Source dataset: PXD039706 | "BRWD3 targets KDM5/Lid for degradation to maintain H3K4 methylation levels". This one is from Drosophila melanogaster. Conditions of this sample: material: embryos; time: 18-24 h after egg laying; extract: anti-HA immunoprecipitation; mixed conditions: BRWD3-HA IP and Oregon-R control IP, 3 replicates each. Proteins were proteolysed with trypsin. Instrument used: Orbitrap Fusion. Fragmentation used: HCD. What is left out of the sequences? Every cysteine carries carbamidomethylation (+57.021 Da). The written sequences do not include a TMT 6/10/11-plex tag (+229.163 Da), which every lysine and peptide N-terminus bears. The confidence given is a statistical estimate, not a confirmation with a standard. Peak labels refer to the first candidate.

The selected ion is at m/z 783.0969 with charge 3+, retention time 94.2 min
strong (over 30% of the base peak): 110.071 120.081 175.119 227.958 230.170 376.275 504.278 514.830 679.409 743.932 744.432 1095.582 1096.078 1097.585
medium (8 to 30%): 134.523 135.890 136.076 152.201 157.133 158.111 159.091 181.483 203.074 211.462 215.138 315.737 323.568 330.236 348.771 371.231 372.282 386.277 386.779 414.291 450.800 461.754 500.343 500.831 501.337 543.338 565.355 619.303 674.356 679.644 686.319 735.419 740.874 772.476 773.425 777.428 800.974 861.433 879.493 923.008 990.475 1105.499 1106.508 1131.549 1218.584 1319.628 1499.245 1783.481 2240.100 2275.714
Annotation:
* 175.12 = y1 +R
* 504.28 = y4 +SLE
* 619.30 = y5 +D
* 861.43 = y7 +LE
* 990.48 = y8 +E
* 1105.50 = y9 +D
* 1218.58 = y10 +L
* 1319.63 = y11 +T
* 386.28 = b3++ +AKL
* 450.80 = b4++ +E
* 514.83 = b5++ +Q
* 565.36 = b6++ +T
* 679.41 = b8++ +LD
* 743.93 = b9++ +E
* 735.42 = b9-NH3++
* 777.43 = prec-NH3+++
* 230.17 = intact tag
* 744.43 = b9++ 13C
* 1106.51 = y9 13C
Candidate: AKLEQTLDELEDSLER - 98%
Mods: only the fixed ones; Molecular formula: C95[13C]8H173N23[15N]2O36; Calculated mass: 2346.2684 Da; Precursor mass error: +0.2 ppm; Matched intensity: 44%; Backbone bonds with an ion: 10 of 15; Measured neutral mass: 2346.269 Da; Order taken from the database: A1-L3, L10-E11, S13-E15